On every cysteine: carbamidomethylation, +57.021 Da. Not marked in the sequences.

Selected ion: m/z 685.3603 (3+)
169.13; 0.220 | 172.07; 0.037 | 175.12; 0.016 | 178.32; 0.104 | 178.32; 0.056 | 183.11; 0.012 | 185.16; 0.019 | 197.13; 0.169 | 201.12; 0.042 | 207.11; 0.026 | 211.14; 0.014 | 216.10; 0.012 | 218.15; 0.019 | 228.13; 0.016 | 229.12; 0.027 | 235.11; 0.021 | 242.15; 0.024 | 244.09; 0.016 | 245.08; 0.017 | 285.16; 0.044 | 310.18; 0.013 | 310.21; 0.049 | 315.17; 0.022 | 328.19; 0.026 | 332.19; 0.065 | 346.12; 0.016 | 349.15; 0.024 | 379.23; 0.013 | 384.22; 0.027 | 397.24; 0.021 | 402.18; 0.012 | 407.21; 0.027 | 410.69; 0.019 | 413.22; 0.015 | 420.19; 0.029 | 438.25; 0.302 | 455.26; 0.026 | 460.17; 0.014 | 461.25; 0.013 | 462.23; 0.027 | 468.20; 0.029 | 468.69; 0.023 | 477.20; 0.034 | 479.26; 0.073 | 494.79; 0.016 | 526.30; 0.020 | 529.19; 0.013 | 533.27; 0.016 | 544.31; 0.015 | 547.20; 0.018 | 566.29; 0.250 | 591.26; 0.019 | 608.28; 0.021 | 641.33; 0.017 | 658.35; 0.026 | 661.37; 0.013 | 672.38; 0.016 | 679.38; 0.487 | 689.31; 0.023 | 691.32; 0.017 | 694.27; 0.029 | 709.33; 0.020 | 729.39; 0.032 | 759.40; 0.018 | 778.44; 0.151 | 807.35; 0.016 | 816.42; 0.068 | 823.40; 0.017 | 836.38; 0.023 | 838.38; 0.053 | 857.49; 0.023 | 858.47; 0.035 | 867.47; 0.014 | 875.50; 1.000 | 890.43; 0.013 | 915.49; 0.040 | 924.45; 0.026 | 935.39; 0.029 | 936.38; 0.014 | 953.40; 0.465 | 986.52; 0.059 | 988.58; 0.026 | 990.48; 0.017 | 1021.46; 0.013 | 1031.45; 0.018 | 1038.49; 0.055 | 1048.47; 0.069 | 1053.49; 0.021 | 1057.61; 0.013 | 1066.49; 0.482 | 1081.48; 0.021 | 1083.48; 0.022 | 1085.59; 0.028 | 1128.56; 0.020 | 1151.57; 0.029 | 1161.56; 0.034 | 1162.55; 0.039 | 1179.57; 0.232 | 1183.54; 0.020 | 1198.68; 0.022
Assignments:
218.15	y2
332.19	y3
479.26	y4
566.29	y5
679.38	y6
778.44	y7
875.50	y8
438.25	y8(2+)
988.58	y9
494.79	y9(2+)
407.21	b3
608.28	b5
709.33	b6
838.38	b7
953.40	b8
477.20	b8(2+)
1066.49	b9
1179.57	b10
201.12	y2-NH3
315.17	y3-NH3
461.25	y4-H2O
462.23	y4-NH3
661.37	y6-H2O
857.49	y8-H2O
858.47	y8-NH3
1198.68	y11-H2O
591.26	b5-NH3
691.32	b6-H2O
410.69	b7-H2O(2+)
935.39	b8-H2O
936.38	b8-NH3
468.20	b8-H2O(2+)
468.69	b8-NH3(2+)
1048.47	b9-H2O
1161.56	b10-H2O
1162.55	b10-NH3
1038.49	a9
1151.57	a10
169.13	int PV-CO
197.13	int PV
207.11	int FS-CO
211.14	int LP
216.10	int NT
229.12	int DL
235.11	int FS
245.08	int ED
310.21	int LPV
346.12	int TED
349.15	int FSN
397.24	int PVIS
420.19	int SFNA
460.17	int NTED
544.31	int PVISF
658.35	int PVISFN
Potential peptides:
1) KMFSNTEDLLPVISFNAK	firm
PTMs: none
Monoisotopic mass: 2053.0554 Da
Error: +1.8 ppm
Matched intensity: 81%
Order taken from the database: K1-F3, S4-N5, A17-K18

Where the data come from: Sample conditions: organism: Homo sapiens; method: Orbitrap Fusion Lumos, trypsin digest, EThcD. Digest: trypsin. Fragmentation was done with HCD.